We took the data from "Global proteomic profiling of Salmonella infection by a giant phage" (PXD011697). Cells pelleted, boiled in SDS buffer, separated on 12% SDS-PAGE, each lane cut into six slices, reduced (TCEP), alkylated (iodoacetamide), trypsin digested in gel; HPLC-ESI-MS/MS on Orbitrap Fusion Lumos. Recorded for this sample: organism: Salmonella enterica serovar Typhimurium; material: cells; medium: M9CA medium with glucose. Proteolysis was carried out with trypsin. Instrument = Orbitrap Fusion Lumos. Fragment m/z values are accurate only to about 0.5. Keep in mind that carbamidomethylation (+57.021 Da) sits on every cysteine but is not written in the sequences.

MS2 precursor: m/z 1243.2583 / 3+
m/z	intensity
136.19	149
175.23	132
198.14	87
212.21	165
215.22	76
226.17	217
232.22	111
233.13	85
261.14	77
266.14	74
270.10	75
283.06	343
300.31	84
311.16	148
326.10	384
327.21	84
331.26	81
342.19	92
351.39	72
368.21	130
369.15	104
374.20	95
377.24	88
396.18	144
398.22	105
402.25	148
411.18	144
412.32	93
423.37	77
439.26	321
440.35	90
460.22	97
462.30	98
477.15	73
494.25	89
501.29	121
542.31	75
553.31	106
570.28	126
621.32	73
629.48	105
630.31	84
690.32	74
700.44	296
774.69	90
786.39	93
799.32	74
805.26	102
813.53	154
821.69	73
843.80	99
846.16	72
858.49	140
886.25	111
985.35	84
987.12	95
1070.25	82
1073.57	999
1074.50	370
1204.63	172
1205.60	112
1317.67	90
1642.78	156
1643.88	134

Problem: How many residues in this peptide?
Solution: It contains 35 residues.

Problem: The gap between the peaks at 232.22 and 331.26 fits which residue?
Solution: Observed 99.04, residue mass 99.07, matched to valine (V).

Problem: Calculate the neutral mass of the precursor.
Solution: 3726.753 Da, i.e. (m/z − 1.00728) × 3.

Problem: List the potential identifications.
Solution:
- YFNPVGAHPSGDM(+15.99)GEDPQGIPNNLMPYIAQVAVGR [0.99]

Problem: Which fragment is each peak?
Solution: 175.23 -> y1; 215.22 -> y2-NH3; 232.22 -> y2; 283.06 -> a2; 311.16 -> b2; 331.26 -> y3; 402.25 -> y4; 494.25 -> a4; 501.29 -> y5; 621.32 -> b5; 629.48 -> y6; 700.44 -> y7; 813.53 -> y8; 846.16 -> b16²⁺; 987.12 -> b19²⁺; 1073.57 -> y10; 1074.50 -> y10+i; 1204.63 -> y11; 1205.60 -> y11+i; 1317.67 -> y12; 1642.78 -> y15; 1643.88 -> y15+i